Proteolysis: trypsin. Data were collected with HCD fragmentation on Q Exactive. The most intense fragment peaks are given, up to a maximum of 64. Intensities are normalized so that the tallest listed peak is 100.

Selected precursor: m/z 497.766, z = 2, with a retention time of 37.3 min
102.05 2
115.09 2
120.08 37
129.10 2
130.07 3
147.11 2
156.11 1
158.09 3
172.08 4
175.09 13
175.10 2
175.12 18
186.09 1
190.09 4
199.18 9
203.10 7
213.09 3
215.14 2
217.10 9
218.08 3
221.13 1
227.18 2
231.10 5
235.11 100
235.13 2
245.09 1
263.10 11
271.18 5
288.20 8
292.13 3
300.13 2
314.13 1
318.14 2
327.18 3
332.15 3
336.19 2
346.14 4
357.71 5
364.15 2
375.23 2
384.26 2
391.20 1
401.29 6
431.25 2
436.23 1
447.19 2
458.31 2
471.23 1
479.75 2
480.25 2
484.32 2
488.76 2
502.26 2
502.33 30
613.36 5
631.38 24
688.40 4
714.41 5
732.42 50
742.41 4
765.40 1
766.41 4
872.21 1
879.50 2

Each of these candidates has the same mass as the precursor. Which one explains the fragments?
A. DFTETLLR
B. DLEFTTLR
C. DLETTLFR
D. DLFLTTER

(A)

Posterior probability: 0.99
Peak identities: 102.05 immonium E, 120.08 immonium F, 158.09 y1-NH3+, 175.12 y1+, 199.18 int(LL-CO), 203.10 int(TE-CO), 213.09 int(TE-H2O), 215.14 int(TL), 227.18 int(LL), 231.10 int(TE), 235.11 a2+, 245.09 b2-H2O+, 263.10 b2+, 271.18 y2-NH3+, 288.20 y2+, 314.13 int(TET-H2O), 332.15 int(TET), 346.14 b3-H2O+, 357.71 y6-H2O++, 364.15 b3+, 384.26 y3-NH3+, 401.29 y3+, 431.25 y7-H2O++, 484.32 y4-H2O+, 488.76 prec-H2O++, 502.33 y4+, 613.36 y5-H2O+, 631.38 y5+, 714.41 y6-H2O+, 732.42 y6+, 879.50 y7+